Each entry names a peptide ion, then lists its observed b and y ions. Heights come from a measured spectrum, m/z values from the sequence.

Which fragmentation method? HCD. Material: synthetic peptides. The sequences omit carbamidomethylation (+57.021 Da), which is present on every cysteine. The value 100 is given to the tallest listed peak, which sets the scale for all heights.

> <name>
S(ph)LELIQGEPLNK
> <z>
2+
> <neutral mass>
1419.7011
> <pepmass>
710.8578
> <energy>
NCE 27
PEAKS
147.113 -- 13.0 (y1+)
261.156 -- 16.0 (y2+)
281.090 -- 28.0 (b2+)
410.132 -- 65.0 (b3+)
471.293 -- 90.0 (y4+)
523.216 -- 30.0 (b4+)
600.335 -- 9.0 (y5+)
636.300 -- 16.0 (b5+)
657.357 -- 83.0 (y6+)
785.415 -- 100.0 (y7+)
898.499 -- 77.0 (y8+)
1011.583 -- 79.0 (y9+)
1140.626 -- 16.0 (y10+)

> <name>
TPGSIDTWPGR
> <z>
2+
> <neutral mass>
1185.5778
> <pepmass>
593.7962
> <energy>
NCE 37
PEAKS
175.119 -- 21.0 (y1+)
199.108 -- 19.0 (b2+)
232.140 -- 6.0 (y2+)
256.129 -- 11.0 (b3+)
329.193 -- 60.0 (y3+)
343.161 -- 11.0 (b4+)
515.273 -- 26.0 (y4+)
543.272 -- 21.0 (y10++)
571.272 -- 4.0 (b6+)
616.320 -- 96.0 (y5+)
731.347 -- 82.0 (y6+)
844.431 -- 26.0 (y7+)
931.463 -- 40.0 (y8+)
988.485 -- 100.0 (y9+)
1085.537 -- 10.0 (y10+)

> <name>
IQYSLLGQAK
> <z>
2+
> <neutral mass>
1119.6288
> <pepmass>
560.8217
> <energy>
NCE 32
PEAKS
147.113 -- 1.0 (y1+)
218.150 -- 5.0 (y2+)
242.150 -- 43.0 (b2+)
346.208 -- 3.0 (y3+)
403.230 -- 24.0 (y4+)
405.213 -- 3.0 (b3+)
516.314 -- 19.0 (y5+)
629.398 -- 12.0 (y6+)
716.430 -- 29.0 (y7+)
879.493 -- 100.0 (y8+)
1007.552 -- 8.0 (y9+)

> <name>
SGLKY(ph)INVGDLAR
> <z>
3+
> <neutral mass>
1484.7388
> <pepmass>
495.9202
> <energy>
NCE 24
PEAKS
145.061 -- 4.0 (b2+)
175.119 -- 2.0 (y1+)
246.156 -- 6.0 (y2+)
315.682 -- 6.0 (y6++)
359.240 -- 17.0 (y3+)
371.680 -- 3.0 (b6++)
428.702 -- 23.0 (b7++)
474.267 -- 25.0 (y4+)
478.236 -- 13.0 (b8++)
506.747 -- 2.0 (b9++)
531.289 -- 100.0 (y5+)
564.260 -- 3.0 (b10++)
614.808 -- 5.0 (y10++)
629.269 -- 4.0 (b5+)
630.357 -- 16.0 (y6+)
671.350 -- 5.0 (y11++)
699.861 -- 2.0 (y12++)
742.354 -- 11.0 (b6+)
744.400 -- 5.0 (y7+)
856.396 -- 39.0 (b7+)

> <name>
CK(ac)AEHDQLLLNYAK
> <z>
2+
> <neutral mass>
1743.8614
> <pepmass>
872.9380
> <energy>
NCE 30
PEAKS
147.113 -- 69.0 (y1+)
218.150 -- 88.0 (y2+)
331.143 -- 91.0 (b2+)
381.213 -- 61.0 (y3+)
402.181 -- 81.0 (b3+)
456.187 -- 26.0 (b7++)
495.256 -- 91.0 (y4+)
512.729 -- 84.0 (b8++)
531.223 -- 39.0 (b4+)
569.271 -- 100.0 (b9++)
608.340 -- 94.0 (y5+)
625.814 -- 25.0 (b10++)
668.282 -- 27.0 (b5+)
682.835 -- 15.0 (b11++)
721.424 -- 32.0 (y6+)
764.367 -- 51.0 (b12++)
783.309 -- 37.0 (b6+)
792.923 -- 13.0 (y13++)
834.508 -- 11.0 (y7+)
911.368 -- 54.0 (b7+)
962.567 -- 17.0 (y8+)
1024.452 -- 87.0 (b8+)
1077.594 -- 52.0 (y9+)
1137.536 -- 91.0 (b9+)
1214.653 -- 58.0 (y10+)
1250.620 -- 59.0 (b10+)
1343.695 -- 40.0 (y11+)
1364.663 -- 44.0 (b11+)
1414.733 -- 55.0 (y12+)

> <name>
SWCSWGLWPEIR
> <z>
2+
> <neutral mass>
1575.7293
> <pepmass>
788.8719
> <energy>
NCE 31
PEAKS
175.119 -- 9.0 (y1+)
274.119 -- 43.0 (b2+)
288.203 -- 23.0 (y2+)
417.246 -- 2.0 (y3+)
434.149 -- 15.0 (b3+)
514.298 -- 89.0 (y4+)
521.181 -- 3.0 (b4+)
652.316 -- 1.0 (y10++)
700.378 -- 61.0 (y5+)
813.462 -- 21.0 (y6+)
870.483 -- 100.0 (y7+)
877.366 -- 2.0 (b7+)
1056.562 -- 39.0 (y8+)
1063.445 -- 1.0 (b8+)
1143.595 -- 55.0 (y9+)
1303.625 -- 36.0 (y10+)

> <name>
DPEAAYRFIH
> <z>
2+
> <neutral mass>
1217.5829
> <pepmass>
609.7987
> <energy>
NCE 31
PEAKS
156.077 -- 78.0 (y1+)
213.087 -- 18.0 (b2+)
269.161 -- 10.0 (y2+)
342.130 -- 27.0 (b3+)
402.188 -- 4.0 (b7++)
413.167 -- 15.0 (b4+)
439.238 -- 8.0 (y7++)
484.204 -- 7.0 (b5+)
503.759 -- 12.0 (y8++)
552.285 -- 100.0 (y9++)
572.330 -- 11.0 (y4+)
735.394 -- 21.0 (y5+)
803.368 -- 5.0 (b7+)
806.431 -- 36.0 (y6+)
877.468 -- 45.0 (y7+)
950.437 -- 10.0 (b8+)
1006.510 -- 23.0 (y8+)
1063.521 -- 20.0 (b9+)

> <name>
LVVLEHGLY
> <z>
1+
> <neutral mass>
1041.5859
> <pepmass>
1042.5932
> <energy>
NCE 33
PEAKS
182.081 -- 3.0 (y1+)
213.160 -- 37.0 (b2+)
312.228 -- 44.0 (b3+)
352.187 -- 3.0 (y3+)
425.312 -- 17.0 (b4+)
489.246 -- 100.0 (y4+)
554.355 -- 21.0 (b5+)
618.288 -- 20.0 (y5+)
691.414 -- 37.0 (b6+)
731.372 -- 20.0 (y6+)
748.435 -- 63.0 (b7+)
830.441 -- 15.0 (y7+)
861.519 -- 43.0 (b8+)
929.509 -- 2.0 (y8+)